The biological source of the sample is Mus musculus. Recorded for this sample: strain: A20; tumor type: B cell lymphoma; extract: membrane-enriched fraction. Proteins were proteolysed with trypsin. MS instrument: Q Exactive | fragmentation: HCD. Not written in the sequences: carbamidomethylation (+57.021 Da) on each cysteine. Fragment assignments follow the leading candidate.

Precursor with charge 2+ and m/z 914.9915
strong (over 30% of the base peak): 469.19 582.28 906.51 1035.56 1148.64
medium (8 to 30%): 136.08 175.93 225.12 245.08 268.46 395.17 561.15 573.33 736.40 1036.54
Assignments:
* 573.33 = y5
* 736.40 = y6
* 906.51 = y8
* 1035.56 = y9
* 1148.64 = y10
* 225.12 = b2
* 469.19 = b4
* 582.28 = b5
* 245.08 = internal ED
* 136.08 = Y immonium
Proposed sequence: (-17.03)-QLEDLVIEAVYADVLR [0.99]
PTMs: cyclisation to pyroglutamate on the N-terminus
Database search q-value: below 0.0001
Protein's organism: Mus musculus
Residues the ladder does not order: Q1-L2, E3-D4, A9-V10, A12-R16